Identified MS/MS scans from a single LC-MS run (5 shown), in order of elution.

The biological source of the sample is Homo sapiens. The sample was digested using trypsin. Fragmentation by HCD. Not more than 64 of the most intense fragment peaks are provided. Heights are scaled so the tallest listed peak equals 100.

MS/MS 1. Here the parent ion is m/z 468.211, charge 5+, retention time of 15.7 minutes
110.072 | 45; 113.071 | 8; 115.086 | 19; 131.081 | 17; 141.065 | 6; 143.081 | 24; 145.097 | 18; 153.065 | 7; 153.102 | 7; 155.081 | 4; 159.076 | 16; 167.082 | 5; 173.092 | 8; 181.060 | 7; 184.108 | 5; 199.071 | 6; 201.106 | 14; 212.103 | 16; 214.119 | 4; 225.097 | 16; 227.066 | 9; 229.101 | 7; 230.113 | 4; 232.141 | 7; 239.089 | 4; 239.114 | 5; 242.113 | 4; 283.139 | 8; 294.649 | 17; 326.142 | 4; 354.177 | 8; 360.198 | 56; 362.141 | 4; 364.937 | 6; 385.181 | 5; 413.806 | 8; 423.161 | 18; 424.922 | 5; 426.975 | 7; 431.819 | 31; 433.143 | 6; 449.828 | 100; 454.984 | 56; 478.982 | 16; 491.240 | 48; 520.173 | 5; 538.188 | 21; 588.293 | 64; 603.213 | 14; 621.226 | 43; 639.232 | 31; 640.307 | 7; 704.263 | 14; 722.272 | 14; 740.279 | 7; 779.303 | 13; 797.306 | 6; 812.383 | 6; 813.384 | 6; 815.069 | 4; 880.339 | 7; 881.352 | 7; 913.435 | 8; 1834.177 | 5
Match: EDSHSTTGTAAASAHTSHPMQGR
Reliability: 90%
Lower-ranked matches: none
Backbone bonds with an ion: 7 of 22
Source protein: CD44 antigen (CD44, P16070)
Neutral mass: 2336.019 Da
Assigned peaks: y(2)+ (232.14); y(3)+ (360.20); y(4)+ (491.24); y(5)+ (588.29); y(5)++ (294.65); y(7)+ (812.38); y(8)+ (913.44); y(12)++ (640.31); b(2)-H2O+ (227.07); b(5)-H2O+ (538.19); b(6)-H2O+ (639.23); b(7)-H2O+ (740.28); b(8)-H2O+ (797.31); int. GTA-H2O (212.10); int. AAA (214.12); int. GTA (230.11); immonium H (110.07); y(7)+ isotope (813.38)

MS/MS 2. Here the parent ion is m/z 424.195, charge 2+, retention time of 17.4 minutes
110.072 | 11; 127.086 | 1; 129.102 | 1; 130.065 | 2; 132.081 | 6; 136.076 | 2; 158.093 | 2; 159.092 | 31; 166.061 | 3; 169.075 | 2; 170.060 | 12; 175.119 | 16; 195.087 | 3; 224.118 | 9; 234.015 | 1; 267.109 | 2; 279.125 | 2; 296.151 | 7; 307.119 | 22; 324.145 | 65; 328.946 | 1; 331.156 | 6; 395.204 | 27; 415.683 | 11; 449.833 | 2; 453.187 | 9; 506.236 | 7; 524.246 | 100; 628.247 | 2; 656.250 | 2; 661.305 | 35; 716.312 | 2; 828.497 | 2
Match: WHEGYR
Reliability: 95%
Lower-ranked matches: none
Backbone bonds with an ion: 4 of 5
Source protein: CD44 antigen (CD44, P16070)
Neutral mass: 846.375 Da
Assigned peaks: y(1)+ (175.12); y(3)+ (395.20); y(4)+ (524.25); y(5)+ (661.31); y(5)++ (331.16); b(2)+ (324.15); b(3)+ (453.19); y(1)-NH3+ (158.09); y(4)-H2O+ (506.24); a(2)+ (296.15); precursor-NH3++ (415.68); int. HE (267.11); immonium H (110.07); immonium Y (136.08); immonium W (159.09)

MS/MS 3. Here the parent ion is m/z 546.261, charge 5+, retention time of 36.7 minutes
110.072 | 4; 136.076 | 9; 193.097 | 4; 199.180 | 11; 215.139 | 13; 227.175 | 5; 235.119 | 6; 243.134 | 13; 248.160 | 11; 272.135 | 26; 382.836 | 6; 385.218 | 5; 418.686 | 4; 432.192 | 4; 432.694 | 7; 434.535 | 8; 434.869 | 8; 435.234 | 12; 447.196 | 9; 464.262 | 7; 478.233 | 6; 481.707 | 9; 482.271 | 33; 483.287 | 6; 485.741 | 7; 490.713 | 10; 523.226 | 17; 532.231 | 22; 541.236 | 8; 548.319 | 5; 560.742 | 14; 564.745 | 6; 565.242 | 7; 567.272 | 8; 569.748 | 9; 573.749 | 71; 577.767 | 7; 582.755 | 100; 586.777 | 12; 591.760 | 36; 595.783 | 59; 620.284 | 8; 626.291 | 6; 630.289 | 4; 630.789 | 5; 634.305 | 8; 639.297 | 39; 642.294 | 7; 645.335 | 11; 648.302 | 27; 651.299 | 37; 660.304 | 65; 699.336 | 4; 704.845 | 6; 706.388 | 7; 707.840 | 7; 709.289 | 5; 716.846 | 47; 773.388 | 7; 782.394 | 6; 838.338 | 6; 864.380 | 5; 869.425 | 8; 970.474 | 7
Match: RDPNHSEGSTTLLEGYTSHYPHTK
Reliability: 99%
Lower-ranked matches: none
Backbone bonds with an ion: 18 of 23
Source protein: CD44 antigen (CD44, P16070)
Neutral mass: 2726.269 Da
Assigned peaks: y(2)+ (248.16); y(3)+ (385.22); y(4)+ (482.27); y(5)+ (645.34); y(6)+ (782.39); y(7)+ (869.43); y(8)+ (970.47); y(8)++ (485.74); y(9)++ (567.27); y(10)++ (595.78); y(11)++ (660.30); y(12)++ (716.85); y(12)+++ (478.23); y(13)++ (773.39); b(2)+ (272.14); b(5)+ (620.28); b(7)++ (418.69); b(8)++ (447.20); b(9)++ (490.71); b(10)++ (541.24); b(11)++ (591.76); b(12)++ (648.30); b(13)++ (704.85); y(4)-H2O+ (464.26); y(10)-H2O++ (586.78); y(11)-H2O++ (651.30); y(12)-H2O++ (707.84); b(9)-H2O++ (481.71); b(10)-H2O++ (532.23); b(11)-H2O++ (582.76); b(12)-H2O++ (639.30); int. LL-CO (199.18); int. TL (215.14); int. LL (227.18); int. PH (235.12); int. LE (243.13); immonium H (110.07); immonium Y (136.08)

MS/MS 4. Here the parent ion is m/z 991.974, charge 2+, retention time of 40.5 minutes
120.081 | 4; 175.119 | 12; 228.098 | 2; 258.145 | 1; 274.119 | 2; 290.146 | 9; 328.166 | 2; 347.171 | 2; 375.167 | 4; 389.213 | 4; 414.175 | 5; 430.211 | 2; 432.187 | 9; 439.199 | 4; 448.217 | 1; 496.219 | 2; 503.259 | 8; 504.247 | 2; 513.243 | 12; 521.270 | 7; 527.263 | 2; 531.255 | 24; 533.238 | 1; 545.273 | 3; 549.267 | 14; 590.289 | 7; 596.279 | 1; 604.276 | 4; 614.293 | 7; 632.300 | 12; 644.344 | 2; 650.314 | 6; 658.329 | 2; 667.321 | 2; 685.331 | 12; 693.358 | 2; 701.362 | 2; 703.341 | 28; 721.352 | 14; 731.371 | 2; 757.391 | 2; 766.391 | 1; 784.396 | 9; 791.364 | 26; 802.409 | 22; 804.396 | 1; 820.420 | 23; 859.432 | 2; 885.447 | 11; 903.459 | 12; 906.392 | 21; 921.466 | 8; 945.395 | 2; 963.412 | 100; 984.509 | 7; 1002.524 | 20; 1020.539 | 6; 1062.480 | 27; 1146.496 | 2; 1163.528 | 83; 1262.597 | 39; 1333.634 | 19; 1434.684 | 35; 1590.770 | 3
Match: TGSFGVTAVTVGDSNSNVN[Deamidated]R
Reliability: 99%
Lower-ranked matches: none
Backbone bonds with an ion: 14 of 19
Source protein: CD44 antigen (CD44, P16070)
Neutral mass: 1981.933 Da
Assigned peaks: y(1)+ (175.12); y(2)+ (290.15); y(3)+ (389.21); y(4)+ (503.26); y(5)+ (590.29); y(7)+ (791.36); y(8)+ (906.39); y(9)+ (963.41); y(10)+ (1062.48); y(11)+ (1163.53); y(12)+ (1262.60); y(13)+ (1333.63); y(13)++ (667.32); y(14)+ (1434.68); y(16)+ (1590.77); b(6)+ (549.27); b(7)+ (650.31); b(8)+ (721.35); b(9)+ (820.42); b(10)+ (921.47); b(11)+ (1020.54); y(9)-H2O+ (945.40); y(11)-NH3+ (1146.50); b(3)-H2O+ (228.10); b(4)-H2O+ (375.17); b(5)-H2O+ (432.19); b(6)-H2O+ (531.26); b(7)-H2O+ (632.30); b(8)-H2O+ (703.34); b(9)-H2O+ (802.41); b(10)-H2O+ (903.46); b(11)-H2O+ (1002.52); a(6)+ (521.27); a(8)+ (693.36); int. GVT (258.15); immonium F (120.08)

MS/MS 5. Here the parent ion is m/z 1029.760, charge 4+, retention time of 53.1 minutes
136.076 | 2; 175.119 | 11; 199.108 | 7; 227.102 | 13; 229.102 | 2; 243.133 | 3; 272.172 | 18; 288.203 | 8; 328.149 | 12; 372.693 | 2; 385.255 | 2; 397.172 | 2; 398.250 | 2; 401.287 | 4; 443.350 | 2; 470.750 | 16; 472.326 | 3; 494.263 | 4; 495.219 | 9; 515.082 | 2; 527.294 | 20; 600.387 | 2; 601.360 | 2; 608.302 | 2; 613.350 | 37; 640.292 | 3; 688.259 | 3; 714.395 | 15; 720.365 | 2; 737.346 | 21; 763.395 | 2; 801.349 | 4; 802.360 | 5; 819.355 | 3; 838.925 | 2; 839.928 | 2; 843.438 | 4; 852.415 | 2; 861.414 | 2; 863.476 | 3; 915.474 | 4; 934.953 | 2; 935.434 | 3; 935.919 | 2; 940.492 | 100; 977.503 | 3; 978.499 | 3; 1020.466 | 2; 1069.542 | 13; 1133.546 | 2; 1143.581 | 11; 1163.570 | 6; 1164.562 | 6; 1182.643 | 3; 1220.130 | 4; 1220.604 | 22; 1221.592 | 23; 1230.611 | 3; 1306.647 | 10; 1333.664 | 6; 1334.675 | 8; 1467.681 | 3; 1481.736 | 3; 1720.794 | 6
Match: RGLAEPGSFLDYPSTEPQPGPELPPGDGALEPETPMLPR isolated at M+1
Reliability: 90%
Lower-ranked matches: none
Backbone bonds with an ion: 16 of 38
Source protein: Reticulon-1 (RTN1, Q16799)
Neutral mass: 4115.011 Da (M+1 peak)
Assigned peaks: y(1)+ (175.12); y(2)+ (272.17); y(3)+ (385.26); y(5)+ (613.35); y(6)+ (714.40); y(7)+ (843.44); y(8)+ (940.49); y(8)++ (470.75); y(9)+ (1069.54); y(16)++ (838.93); b(4)+ (398.25); b(5)+ (527.29); b(9)+ (915.47); b(11)+ (1143.58); b(12)+ (1306.65); b(16)+ (1720.79); b(22)++ (1163.57); b(14)-NH3++ (737.35); int. TP (199.11); int. EP (227.10); int. PM (229.10); int. EL (243.13); int. TEP (328.15); int. PGPEL (494.26); int. PPGDGA (495.22); int. PSTEPQ (640.29); immonium Y (136.08)